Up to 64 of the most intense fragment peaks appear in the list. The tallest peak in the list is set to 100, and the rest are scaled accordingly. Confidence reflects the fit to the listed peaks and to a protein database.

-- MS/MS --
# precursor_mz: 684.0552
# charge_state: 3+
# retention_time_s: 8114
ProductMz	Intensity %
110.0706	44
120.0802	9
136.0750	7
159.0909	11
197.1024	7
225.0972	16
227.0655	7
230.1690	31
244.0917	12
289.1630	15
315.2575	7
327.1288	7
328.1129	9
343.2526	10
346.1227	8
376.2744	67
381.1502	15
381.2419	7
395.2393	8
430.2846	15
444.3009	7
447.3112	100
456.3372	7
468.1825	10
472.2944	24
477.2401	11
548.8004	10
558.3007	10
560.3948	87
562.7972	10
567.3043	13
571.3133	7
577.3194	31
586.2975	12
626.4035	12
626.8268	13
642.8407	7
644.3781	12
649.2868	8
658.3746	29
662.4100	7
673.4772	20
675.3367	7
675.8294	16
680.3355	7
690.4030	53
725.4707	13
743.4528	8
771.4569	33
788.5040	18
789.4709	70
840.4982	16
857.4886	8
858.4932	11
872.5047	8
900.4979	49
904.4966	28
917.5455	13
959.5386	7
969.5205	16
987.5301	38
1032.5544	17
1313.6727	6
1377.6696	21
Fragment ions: y2 at 447.3112, y3 at 560.3948, b5 at 789.4709, y1 at 376.2744, b4 at 690.4030, b5-H2O at 771.4569, b3 at 577.3194, cleaved tag at 230.1690, b6 at 904.4966, b10 at 1377.6696, y4 at 673.4772, y5 at 788.5040, b7 at 1032.5544, b6-CH4SO at 840.4982, b2 at 430.2846, y6 at 917.5455, b5-CH4SO at 725.4707, DQ internal at 244.0917, b4-CH4SO at 626.4035, TED-H2O internal at 328.1129, TED internal at 346.1227, a4 at 662.4100, b10-CH4SO at 1313.6727
Peptide: [TMT6plex]-TVM[Oxidation]LVDQTEDILAK[TMT6plex]
Match probability: 0.99
Chemical formula: C84[13C]8H158N18[15N]2O29S
Calculated mass: 2049.1433 Da
Precursor mass error: +0.2 ppm
Intensity explained: 56%
Source protein: 3-hydroxyacyl-CoA dehydrogenase (HADH, A0ABI7YAW0)
Residues: 58-71
Protein's organism: Felis catus
Measured neutral mass: 2049.144 Da
Cleavage: one end was not made by the enzyme
Order not fixed by the main ion series: T1-V2

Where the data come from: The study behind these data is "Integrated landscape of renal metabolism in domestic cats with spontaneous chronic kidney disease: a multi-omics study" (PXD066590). Organism: Felis catus. The digest was prepared with trypsin. Instrument = Orbitrap Fusion Lumos.